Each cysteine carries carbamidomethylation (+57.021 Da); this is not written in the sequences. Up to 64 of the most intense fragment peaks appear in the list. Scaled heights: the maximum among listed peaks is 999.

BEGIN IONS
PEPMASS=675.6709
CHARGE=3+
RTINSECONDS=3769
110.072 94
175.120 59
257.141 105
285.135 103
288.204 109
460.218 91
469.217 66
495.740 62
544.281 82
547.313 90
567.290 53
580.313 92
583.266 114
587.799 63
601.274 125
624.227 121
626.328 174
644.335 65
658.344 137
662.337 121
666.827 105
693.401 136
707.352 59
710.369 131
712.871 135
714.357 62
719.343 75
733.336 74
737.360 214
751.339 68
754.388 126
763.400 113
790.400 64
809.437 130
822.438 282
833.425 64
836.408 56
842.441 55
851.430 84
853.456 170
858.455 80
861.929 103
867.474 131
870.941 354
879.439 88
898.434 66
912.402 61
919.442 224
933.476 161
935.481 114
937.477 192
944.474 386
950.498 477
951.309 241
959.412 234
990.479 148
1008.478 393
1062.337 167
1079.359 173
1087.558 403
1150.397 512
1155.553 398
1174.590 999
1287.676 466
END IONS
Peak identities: {"1174.59": "y9", "950.50": "y7", "1287.68": "y10", "1087.56": "y8", "944.47": "y16(2+)", "870.94": "y15(2+)", "822.44": "y6", "933.48": "y7-17", "693.40": "y5", "712.87": "y11(2+)", "754.39": "y12-18(2+)", "601.27": "b6", "583.27": "b6-18", "763.40": "y12(2+)", "288.20": "y2", "257.14": "a2", "861.93": "y15-18(2+)", "285.14": "b2", "110.07": "imm. H", "580.31": "y4", "544.28": "y8(2+)", "644.34": "y10(2+)", "833.43": "y14-18(2+)", "790.40": "y13-17(2+)", "587.80": "y9(2+)", "175.12": "y1"}
Assignment: HFGSATHLSHQELYELR
ID confidence: 0.99
Modified residues: none | Elemental formula: C90H133N27O27 | Calculated mass: 2023.9864 Da | Bonds covered: 13 of 16 | Stretches of unproven order: G3-A5, Y14-E15

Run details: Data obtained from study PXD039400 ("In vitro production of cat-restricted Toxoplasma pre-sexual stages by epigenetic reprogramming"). Species listed for the study: Homo sapiens and Toxoplasma gondii RH. Sample conditions: strain: RH AP2XII-1 mAID / AP2XI-2 mAID; material: infected human foreskin fibroblast cells; genotype: AP2XII-1 and AP2XI-2 conditional double knockdown (auxin-inducible degron); treatment: indole-3-acetic acid (AP2 depletion); time: 48 h; medium: DMEM with 10% fetal bovine serum. Proteolytic enzyme: trypsin. The peptides were measured on Q Exactive HF.